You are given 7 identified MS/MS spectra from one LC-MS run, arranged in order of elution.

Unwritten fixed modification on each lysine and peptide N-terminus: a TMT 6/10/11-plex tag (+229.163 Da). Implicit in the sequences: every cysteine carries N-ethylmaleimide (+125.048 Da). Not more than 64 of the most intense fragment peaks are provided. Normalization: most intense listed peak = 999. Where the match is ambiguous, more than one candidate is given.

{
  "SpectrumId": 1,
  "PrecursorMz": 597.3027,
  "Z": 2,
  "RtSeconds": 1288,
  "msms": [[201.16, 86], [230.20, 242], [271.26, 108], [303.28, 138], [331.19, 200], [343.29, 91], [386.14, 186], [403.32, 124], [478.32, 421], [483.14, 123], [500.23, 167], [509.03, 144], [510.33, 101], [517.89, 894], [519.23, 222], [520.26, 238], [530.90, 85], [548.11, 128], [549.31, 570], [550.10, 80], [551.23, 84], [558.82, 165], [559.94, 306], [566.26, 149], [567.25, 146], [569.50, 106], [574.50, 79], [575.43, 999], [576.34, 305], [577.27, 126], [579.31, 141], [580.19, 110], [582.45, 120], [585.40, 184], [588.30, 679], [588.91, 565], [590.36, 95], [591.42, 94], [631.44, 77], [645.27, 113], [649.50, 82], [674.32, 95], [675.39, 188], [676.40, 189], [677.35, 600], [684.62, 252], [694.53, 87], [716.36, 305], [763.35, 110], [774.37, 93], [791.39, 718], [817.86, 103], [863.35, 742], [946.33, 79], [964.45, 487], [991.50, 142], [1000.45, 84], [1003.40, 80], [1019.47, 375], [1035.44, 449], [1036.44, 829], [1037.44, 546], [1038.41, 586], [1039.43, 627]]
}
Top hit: TFAQNCR (prob. 0.99)
Calculated monoisotopic mass: 1192.5862 Da | Order taken from the database: none
Fragment assignments: a1 at 303.28, b1 at 331.19, y2-NH3 at 386.14, b2 at 478.32, b3 at 549.31, parent-H2O^2+ at 588.30, y4 at 645.27, b4 at 677.35, y5 at 716.36, b5-NH3 at 774.37, b5 at 791.39, y6 at 863.35, a6 at 991.50, b6 at 1019.47

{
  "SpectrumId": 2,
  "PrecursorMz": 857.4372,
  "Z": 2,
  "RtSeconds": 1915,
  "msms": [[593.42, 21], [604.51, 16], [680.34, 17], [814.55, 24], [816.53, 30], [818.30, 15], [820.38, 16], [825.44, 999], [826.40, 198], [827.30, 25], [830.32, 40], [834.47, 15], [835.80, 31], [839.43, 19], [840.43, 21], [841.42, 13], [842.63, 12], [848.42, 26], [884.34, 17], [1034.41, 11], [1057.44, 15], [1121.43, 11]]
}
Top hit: SYLSGM(+15.99)PECK (prob. 0.90)
Calculated monoisotopic mass: 1712.8519 Da | Taxon: Mus musculus | Order taken from the database: S1-L3, S4-M6, P7-K10
Fragment assignments: b3 at 593.42, y4 at 830.32, parent-H2O^2+ at 848.42, b6 at 884.34

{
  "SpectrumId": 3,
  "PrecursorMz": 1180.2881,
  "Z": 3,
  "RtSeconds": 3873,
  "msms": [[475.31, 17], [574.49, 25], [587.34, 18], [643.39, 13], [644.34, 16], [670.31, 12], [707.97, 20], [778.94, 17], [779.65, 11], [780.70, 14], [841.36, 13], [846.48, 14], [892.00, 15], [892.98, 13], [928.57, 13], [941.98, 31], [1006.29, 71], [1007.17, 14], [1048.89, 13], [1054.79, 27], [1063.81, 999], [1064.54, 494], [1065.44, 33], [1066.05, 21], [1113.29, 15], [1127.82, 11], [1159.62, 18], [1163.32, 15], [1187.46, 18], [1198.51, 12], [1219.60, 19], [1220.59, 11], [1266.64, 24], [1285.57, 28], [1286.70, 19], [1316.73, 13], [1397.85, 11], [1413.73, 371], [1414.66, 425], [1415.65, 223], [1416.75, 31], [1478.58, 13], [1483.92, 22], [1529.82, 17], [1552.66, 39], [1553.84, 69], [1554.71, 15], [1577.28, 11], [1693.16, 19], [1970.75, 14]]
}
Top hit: SASVPQEKPSSPEVEDPPPYLSGDELLGR (prob. 0.90)
Calculated monoisotopic mass: 3537.8245 Da | Taxon: Mus musculus | Order taken from the database: S1-S3, P5-K8, P9-V14, P17-R29
Fragment assignments: b3 at 475.31, b4 at 574.49, b14^2+ at 941.98, b15^2+ at 1006.29, b16-H2O^2+ at 1054.79, b16^2+ at 1063.81, b8 at 1285.57, b8 isotope at 1286.70, y13 at 1413.73

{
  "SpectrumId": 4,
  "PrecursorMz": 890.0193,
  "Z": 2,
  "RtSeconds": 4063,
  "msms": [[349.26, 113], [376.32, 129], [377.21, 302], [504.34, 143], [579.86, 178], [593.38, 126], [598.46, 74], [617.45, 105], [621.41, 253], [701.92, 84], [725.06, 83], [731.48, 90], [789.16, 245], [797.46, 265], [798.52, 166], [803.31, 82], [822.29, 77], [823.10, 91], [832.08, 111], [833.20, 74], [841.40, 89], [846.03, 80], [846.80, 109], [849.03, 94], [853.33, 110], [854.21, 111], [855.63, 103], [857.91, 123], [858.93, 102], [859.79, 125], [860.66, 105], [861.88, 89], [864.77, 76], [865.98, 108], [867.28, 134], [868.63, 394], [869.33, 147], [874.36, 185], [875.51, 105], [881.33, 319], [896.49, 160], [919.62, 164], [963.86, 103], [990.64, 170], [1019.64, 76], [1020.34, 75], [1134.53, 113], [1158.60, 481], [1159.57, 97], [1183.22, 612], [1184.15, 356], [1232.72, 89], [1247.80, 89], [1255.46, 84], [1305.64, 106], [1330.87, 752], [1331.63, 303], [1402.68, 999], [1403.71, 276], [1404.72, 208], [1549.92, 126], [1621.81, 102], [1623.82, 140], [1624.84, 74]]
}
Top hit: FPFPAASTNLQK (prob. 0.99)
Calculated monoisotopic mass: 1778.0133 Da | Taxon: Mus musculus | Order taken from the database: P4-A5, S7-T8
Fragment assignments: a1 at 349.26, y1 at 376.32, b1 at 377.21, y2 at 504.34, y9^2+ at 579.86, a3 at 593.38, y3 at 617.45, b3 at 621.41, y11^2+ at 701.92, y4 at 731.48, parent-H2O^2+ at 881.33, y6 at 919.62, y7 at 990.64, y9 at 1158.60, y9 isotope at 1159.57, y10 at 1305.64, y11 at 1402.68

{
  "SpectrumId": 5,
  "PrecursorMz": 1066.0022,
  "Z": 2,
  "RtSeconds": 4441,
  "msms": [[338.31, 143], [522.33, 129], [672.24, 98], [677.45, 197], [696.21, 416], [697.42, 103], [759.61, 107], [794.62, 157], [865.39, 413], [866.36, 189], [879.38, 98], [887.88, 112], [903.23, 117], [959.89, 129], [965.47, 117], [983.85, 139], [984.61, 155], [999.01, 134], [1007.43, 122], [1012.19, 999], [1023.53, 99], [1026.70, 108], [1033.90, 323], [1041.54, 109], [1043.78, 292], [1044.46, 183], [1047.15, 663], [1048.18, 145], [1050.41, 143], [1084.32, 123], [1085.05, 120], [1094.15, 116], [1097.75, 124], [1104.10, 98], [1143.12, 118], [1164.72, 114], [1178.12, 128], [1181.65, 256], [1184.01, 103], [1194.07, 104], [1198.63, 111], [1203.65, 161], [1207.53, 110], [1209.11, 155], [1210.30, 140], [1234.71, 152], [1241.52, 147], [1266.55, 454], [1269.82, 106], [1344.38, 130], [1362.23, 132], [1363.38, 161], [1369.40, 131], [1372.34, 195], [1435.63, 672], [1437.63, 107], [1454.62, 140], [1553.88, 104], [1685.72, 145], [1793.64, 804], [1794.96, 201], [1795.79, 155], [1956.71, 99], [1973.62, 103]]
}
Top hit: EYCDTLQLDSGVDYR (prob. 0.90)
Calculated monoisotopic mass: 2129.9778 Da | Taxon: Mus musculus | Order taken from the database: E1-Y2, C3-D4, T5-Q7, L8-D9, S10-D13
Fragment assignments: y2 at 338.31, b2 at 522.33, y6 at 696.21, b4 at 865.39, b4 isotope at 866.36, b7 at 1207.53, y11 at 1266.55, b9 at 1435.63, b13 at 1793.64, b14 at 1956.71

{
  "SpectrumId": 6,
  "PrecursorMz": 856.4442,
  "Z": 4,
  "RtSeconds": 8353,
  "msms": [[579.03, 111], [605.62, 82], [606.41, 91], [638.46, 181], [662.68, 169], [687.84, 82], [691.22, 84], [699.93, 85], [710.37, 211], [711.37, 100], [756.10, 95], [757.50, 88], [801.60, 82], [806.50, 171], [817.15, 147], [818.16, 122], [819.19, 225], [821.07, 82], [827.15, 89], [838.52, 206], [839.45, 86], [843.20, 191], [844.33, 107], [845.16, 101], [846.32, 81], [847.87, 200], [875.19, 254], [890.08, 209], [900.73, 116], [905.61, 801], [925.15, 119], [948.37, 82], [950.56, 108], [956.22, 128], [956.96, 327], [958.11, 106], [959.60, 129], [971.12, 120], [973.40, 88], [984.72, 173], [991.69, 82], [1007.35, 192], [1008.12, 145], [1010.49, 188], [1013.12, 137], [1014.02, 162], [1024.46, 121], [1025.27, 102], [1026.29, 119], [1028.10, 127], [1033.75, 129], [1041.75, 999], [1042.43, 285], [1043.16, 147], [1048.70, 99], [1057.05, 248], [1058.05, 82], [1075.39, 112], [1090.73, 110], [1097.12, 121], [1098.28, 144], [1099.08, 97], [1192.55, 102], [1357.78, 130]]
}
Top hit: ICGLDPSSTLGIYFEVVNQHNAPVPQGGR (prob. 0.90)
Calculated monoisotopic mass: 3421.7292 Da | Taxon: Mus musculus | Order taken from the database: I1-T9, E15-V17, N18-A22, P23-R29
Fragment assignments: y7 at 710.37, y7 isotope at 711.37, y15^2+ at 801.60, y16^2+ at 875.19, y17^2+ at 956.96, y18^2+ at 1013.12, y19^2+ at 1041.75, b17^2+ at 1075.39, y20^2+ at 1098.28

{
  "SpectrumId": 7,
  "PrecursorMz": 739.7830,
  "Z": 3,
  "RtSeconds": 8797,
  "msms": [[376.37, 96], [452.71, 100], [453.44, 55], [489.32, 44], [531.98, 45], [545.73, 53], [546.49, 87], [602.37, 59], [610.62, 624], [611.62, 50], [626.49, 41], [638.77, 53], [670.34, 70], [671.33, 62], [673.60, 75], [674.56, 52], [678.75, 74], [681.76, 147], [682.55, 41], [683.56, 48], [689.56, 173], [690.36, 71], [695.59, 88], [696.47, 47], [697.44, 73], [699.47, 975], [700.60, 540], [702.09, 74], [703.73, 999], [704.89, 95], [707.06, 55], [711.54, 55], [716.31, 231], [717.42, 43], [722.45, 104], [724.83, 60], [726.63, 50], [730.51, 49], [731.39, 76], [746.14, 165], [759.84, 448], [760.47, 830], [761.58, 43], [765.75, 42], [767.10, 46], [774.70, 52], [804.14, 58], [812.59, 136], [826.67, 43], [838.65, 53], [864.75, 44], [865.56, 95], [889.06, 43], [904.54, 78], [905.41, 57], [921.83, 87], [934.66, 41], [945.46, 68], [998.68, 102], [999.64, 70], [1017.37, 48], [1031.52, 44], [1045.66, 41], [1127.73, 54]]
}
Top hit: VVELPHWEWLPLLK (prob. 0.99)
Calculated monoisotopic mass: 2216.3127 Da | Taxon: Mus musculus | Order taken from the database: V1-H6
Fragment assignments: y1 at 376.37, b6^2+ at 452.71, y2 at 489.32, y3 at 602.37, b8^2+ at 610.62, y4 at 699.47, y4 isotope at 700.60, b9^2+ at 703.73, b10^2+ at 759.84, y5 at 812.59, b6 at 904.54, b6 isotope at 905.41, b13^2+ at 921.83, y6 at 998.68, y6 isotope at 999.64, y7 at 1127.73

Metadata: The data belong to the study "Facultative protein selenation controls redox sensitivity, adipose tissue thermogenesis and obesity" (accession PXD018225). Sample origin: Mus musculus. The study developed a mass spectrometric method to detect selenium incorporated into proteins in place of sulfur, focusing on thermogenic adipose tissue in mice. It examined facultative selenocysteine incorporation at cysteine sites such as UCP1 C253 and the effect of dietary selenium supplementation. Proteins were subjected to digestion with trypsin. Instrument and fragmentation method: LTQ Orbitrap Velos, CID. The fragment scans are low resolution (about ±0.5 m/z).